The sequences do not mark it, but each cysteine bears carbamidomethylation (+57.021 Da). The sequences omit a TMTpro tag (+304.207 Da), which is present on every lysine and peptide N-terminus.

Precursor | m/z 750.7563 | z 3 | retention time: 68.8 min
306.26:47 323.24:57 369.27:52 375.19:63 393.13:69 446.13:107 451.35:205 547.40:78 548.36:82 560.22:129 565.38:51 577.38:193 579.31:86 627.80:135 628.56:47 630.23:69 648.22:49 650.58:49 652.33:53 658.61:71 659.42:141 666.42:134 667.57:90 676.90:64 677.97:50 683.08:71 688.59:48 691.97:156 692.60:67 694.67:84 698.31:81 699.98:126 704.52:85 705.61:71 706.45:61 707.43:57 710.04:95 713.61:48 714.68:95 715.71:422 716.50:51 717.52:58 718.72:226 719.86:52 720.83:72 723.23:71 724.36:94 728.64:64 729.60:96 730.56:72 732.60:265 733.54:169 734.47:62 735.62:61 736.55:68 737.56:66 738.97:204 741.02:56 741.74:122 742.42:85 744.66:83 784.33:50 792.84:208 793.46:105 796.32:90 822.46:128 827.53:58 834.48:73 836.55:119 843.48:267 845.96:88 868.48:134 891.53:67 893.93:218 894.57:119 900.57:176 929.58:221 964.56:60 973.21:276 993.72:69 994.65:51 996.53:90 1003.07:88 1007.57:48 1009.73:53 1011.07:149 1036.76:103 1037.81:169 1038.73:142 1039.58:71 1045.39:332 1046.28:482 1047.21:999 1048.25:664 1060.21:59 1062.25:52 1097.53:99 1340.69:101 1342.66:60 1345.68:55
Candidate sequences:
- KWTETQDSSQK 0.99
Chemical formula: C80[13C]21H163N19[15N]6O31; Monoisotopic mass: 2249.2473 Da; Precursor mass error: -0.1 ppm; Share of listed intensity explained: 14%; Bond coverage: 6 of 10; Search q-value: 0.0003; Organism: Homo sapiens
Annotation: y1 = 451.35, b4²⁺ = 577.38, y2 = 579.31, b5²⁺ = 627.80, y3 = 666.42, b6²⁺ = 691.97, b8²⁺ = 792.84, b9²⁺ = 836.55, y5 = 868.48, b10²⁺ = 900.57, y6 = 996.53, y7 = 1097.53

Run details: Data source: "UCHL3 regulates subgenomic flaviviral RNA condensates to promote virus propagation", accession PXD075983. Derived from Homo sapiens. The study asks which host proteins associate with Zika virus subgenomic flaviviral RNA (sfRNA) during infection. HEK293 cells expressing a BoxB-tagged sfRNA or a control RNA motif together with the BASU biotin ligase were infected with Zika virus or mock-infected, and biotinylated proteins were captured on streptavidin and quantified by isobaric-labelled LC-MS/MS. Sample conditions: strain: HEK293; material: streptavidin pulldown of cell lysate; extract: biotinylated proteins (BASU proximity labelling, streptavidin enrichment); mixed conditions: ZIKV sfRNA-BoxB or control RNA motif, Zika virus or mock infection. The peptides come from proteins digested with trypsin. For these measurements the instrument was Q Exactive HF and fragmentation was done by CID. Low-resolution MS/MS; allow 0.5 m/z on fragment masses.